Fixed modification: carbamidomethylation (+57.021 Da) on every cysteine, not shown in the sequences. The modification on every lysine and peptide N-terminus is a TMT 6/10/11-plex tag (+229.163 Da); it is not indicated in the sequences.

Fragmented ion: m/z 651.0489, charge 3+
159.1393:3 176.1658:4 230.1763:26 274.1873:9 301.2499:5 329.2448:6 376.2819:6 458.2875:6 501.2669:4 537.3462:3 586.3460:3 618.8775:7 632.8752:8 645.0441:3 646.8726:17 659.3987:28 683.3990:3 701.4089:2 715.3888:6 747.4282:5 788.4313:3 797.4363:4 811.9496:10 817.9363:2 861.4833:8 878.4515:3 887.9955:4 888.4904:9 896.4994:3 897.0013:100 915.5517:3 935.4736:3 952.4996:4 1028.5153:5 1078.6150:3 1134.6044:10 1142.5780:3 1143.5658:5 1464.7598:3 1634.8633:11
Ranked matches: {"VEQEYGKPGEK": 0.99}
Modifications: only the fixed ones | Explained intensity: 34% | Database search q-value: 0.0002 | Protein's organism: Escherichia coli | Observed mass: 1950.125 Da | Order not fixed by the main ion series: P8-E10
Fragment ions:
| m/z | ion |
|---|---|
| 301.2499 | a1 |
| 329.2448 | b1 |
| 376.2819 | y1 |
| 458.2875 | b2 |
| 537.3462 | y6++ |
| 586.3460 | b3 |
| 618.8775 | y7++ |
| 645.0441 | prec-H2O+++ |
| 646.8726 | b7++ |
| 659.3987 | y4 |
| 683.3990 | y8++ |
| 715.3888 | b4 |
| 747.4282 | y9++ |
| 788.4313 | b10++ |
| 811.9496 | y10++ |
| 878.4515 | b5 |
| 935.4736 | b6 |

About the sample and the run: Organism(s): Escherichia coli. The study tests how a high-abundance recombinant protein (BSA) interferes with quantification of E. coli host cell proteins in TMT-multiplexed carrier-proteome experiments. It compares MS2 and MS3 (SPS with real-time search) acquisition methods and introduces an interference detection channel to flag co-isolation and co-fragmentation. Digestion: trypsin. Mass spectrometer: Orbitrap Fusion. Fragmentation method: HCD.